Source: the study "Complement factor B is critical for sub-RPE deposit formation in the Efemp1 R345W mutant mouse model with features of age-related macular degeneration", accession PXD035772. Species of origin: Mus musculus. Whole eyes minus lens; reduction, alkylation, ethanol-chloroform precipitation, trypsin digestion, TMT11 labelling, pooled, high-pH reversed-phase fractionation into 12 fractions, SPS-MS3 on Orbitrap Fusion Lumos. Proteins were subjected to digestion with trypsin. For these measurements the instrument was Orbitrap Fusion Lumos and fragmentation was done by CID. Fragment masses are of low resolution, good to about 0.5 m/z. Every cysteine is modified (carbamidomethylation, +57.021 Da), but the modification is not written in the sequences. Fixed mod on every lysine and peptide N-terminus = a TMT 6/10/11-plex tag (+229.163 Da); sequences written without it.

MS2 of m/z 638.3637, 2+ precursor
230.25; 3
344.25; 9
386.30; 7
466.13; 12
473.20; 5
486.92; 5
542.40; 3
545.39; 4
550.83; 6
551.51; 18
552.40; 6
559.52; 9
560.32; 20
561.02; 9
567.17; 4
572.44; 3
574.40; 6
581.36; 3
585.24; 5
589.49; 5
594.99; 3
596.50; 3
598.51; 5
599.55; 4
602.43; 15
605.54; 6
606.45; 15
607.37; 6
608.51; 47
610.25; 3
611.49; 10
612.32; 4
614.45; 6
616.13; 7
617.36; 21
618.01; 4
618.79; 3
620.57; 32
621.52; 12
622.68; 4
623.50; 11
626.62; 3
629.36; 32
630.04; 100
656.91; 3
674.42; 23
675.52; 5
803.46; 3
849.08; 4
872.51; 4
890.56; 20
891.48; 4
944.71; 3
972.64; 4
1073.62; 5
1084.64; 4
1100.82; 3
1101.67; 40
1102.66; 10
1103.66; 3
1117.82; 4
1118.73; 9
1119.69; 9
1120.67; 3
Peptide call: RSEGLSLER [95%]
PTMs: only the fixed ones | Mass error: -1.3 ppm | Bonds covered: 6 of 8 | Neutral mass: 1274.713 Da | Stretches of unproven order: L5-L7
Peak labels:
386.30	b1
473.20	b2
551.51	b8^2+
574.40	a3
602.43	b3
617.36	y5
629.36	parent-18^2+
674.42	y6
675.52	y6 iso1
803.46	y7
872.51	y8-18
890.56	y8
891.48	y8 iso1
972.64	b7
1073.62	a8
1084.64	b8-17
1101.67	b8
1102.66	b8 iso1